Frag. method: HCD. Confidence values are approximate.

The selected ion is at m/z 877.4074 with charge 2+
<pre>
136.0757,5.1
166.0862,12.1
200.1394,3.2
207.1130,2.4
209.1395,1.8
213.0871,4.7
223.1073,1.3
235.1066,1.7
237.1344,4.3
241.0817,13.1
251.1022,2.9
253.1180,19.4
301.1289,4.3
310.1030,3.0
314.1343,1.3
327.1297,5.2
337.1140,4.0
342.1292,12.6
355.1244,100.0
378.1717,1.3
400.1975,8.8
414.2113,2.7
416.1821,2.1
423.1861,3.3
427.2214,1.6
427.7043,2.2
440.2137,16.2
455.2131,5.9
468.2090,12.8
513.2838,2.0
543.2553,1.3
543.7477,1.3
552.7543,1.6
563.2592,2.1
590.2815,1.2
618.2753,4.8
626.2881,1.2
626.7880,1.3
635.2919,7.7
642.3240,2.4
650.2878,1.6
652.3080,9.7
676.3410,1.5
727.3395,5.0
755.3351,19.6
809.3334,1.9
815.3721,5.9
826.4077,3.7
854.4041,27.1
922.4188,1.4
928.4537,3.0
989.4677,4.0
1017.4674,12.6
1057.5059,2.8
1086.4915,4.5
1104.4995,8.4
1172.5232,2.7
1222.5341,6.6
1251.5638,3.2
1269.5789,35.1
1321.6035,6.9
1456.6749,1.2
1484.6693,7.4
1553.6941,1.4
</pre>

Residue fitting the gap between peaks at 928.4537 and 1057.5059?
The residue mass of glutamate (E) is 129.0426, which matches the gap of 129.0522.

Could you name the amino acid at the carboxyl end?
F, phenylalanine.

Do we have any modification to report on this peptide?
No, there is none to report.

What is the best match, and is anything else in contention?
QENLPDEIYHVYSF
Match probability: 99%

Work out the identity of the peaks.
* 136.0757 = imm. Y
* 166.0862 = y1
* 209.1395 = int(HV-CO)
* 213.0871 = int(PD)
* 223.1073 = int(YS-CO)
* 235.1066 = y2-H2O
* 237.1344 = int(HV)
* 241.0817 = b2-NH3
* 251.1022 = int(YS)
* 253.1180 = y2
* 301.1289 = int(YH)
* 342.1292 = int(PDE)
* 355.1244 = b3-NH3
* 400.1975 = int(YHV)
* 414.2113 = int(IYH)
* 416.1821 = y3
* 440.2137 = int(NLPD)
* 455.2131 = int(LPDE)
* 468.2090 = b4-NH3
* 513.2838 = int(IYHV)
* 543.2553 = int(EIYH)
* 563.2592 = int(YHVY)
* 618.2753 = int(PDEIY)
* 626.2881 = y10-H2O++
* 626.7880 = y10-H2O++ iso1
* 635.2919 = y10++
* 652.3080 = y5
* 755.3351 = int(PDEIYH)
* 809.3334 = b7-NH3
* 815.3721 = y6
* 922.4188 = b8-NH3
* 928.4537 = y7
* 1057.5059 = y8
* 1172.5232 = y9
* 1222.5341 = b10-NH3
* 1251.5638 = y10-H2O
* 1269.5789 = y10
* 1321.6035 = b11-NH3
* 1484.6693 = b12-NH3

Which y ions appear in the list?
y1, y2, y3, y5, y6, y7, y8, y9 and y10.

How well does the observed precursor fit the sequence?
Referenced to the computed m/z of 877.4070, the error is +0.4 ppm.

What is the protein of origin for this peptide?
N-terminal Xaa-Pro-Lys N-methyltransferase 1 (NTMT1, Q9BV86), residues 207 to 220.